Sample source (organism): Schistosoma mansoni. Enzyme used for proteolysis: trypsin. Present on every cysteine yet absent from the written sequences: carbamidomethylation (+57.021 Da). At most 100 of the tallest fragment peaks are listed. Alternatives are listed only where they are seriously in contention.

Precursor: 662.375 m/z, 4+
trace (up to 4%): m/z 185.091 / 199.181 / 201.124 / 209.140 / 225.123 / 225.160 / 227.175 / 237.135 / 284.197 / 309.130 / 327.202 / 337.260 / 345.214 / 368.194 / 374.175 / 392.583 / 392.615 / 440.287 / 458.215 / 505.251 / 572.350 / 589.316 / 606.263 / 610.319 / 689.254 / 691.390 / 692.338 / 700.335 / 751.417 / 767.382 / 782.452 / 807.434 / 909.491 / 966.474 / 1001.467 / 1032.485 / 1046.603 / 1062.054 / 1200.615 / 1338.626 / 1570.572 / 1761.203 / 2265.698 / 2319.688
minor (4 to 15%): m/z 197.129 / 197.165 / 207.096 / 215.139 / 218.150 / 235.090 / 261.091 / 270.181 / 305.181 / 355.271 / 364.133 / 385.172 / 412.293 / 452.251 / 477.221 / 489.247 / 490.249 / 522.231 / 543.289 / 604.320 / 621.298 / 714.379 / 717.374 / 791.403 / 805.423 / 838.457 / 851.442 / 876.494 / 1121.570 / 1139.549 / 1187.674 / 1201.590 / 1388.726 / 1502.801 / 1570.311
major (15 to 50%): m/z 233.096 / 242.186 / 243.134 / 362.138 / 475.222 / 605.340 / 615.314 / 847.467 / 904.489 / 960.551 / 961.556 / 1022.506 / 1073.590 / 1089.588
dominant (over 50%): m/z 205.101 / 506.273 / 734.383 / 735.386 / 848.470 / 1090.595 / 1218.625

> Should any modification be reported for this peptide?
No reportable modification.

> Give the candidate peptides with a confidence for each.
LKLGLPTADHVLGLPVGNHVYFSAK
How sure: 99%

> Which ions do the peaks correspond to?
1218.63 y11, 1022.51 y9, 615.31 y5, 242.19 b2, 714.38 y6, 1121.57 y10, 355.27 b3, 1388.73 y13, 412.29 b4, 452.25 y4, 851.44 y7, 218.15 y2, 305.18 y3, 1201.59 y11-17, 1200.62 y11-18, 225.16 b2-17, 1046.60 b10, 337.26 b3-18, 201.12 y2-17, 751.42 y14^2+

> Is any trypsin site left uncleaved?
It contains 1, located after K2.